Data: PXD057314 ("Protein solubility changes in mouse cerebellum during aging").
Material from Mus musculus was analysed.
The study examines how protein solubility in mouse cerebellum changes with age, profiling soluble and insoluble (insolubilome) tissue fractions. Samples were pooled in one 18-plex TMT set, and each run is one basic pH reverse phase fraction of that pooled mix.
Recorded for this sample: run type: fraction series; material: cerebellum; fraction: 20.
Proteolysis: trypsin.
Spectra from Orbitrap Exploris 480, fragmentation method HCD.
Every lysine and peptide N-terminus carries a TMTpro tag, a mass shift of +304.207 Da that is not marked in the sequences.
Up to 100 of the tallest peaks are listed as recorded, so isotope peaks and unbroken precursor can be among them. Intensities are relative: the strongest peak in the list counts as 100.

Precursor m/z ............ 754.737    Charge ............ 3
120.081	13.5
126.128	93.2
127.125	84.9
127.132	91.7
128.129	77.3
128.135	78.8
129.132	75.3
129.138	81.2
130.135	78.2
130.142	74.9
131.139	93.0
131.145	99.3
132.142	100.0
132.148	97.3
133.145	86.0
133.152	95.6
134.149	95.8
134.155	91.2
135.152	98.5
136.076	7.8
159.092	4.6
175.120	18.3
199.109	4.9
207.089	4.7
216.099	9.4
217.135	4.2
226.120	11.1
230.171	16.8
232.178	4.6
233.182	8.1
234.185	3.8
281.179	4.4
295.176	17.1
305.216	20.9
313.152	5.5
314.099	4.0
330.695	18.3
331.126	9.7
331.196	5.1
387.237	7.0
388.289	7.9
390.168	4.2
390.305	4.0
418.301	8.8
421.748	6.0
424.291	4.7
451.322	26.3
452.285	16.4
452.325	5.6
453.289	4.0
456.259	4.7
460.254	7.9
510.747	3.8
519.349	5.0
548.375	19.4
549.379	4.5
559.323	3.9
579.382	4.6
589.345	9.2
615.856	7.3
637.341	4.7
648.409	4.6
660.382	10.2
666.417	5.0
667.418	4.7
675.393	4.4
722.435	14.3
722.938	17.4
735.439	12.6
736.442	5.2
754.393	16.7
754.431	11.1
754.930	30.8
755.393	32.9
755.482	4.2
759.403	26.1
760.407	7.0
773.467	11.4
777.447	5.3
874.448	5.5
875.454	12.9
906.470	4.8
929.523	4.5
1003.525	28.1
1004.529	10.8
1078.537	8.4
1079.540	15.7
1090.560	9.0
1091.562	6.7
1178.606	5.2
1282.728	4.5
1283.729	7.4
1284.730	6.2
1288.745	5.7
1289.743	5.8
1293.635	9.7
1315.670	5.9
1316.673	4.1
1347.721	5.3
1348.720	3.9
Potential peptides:
  FHALSSPQSPFPTTPTSR (99%)
Chemical formula: C96[13C]7H157N25[15N]2O30
Matched intensity: 80%
Protein match: Signal-induced proliferation-associated 1-like protein 1 (Sipa1l1, Q8C0T5)
Position in protein: 1539-1556
Observed mass: 2261.189 Da
Order not shown by the fragments: P7-Q8, P12-T14, P15-S17
Fragment matches:
132.142 → reporter
131.145 → reporter
135.152 → reporter
132.148 → reporter
134.149 → reporter
133.152 → reporter
126.128 → reporter
131.139 → reporter
127.132 → reporter
134.155 → reporter
133.145 → reporter
127.125 → reporter
129.138 → reporter
128.135 → reporter
130.135 → reporter
128.129 → reporter
129.132 → reporter
130.142 → reporter
1003.525 → y9
759.403 → y7
305.216 → cleaved tag
175.120 → y1
330.695 → b3(2+)
295.176 → b2(2+)
452.285 → b1
120.081 → imm. F
773.467 → b4
1004.529 → y9 M+1
660.382 → b3
589.345 → b2
1090.560 → y10
460.254 → y4
387.237 → b4(2+)
760.407 → y7 M+1
1091.562 → y10 M+1
421.748 → b5-H2O(2+)
1315.670 → y12
313.152 → internal SPQ
331.196 → b3(2+) M+1
906.470 → y8
424.291 → a1
929.523 → b6-H2O
1316.673 → y12 M+1
453.289 → b1 M+1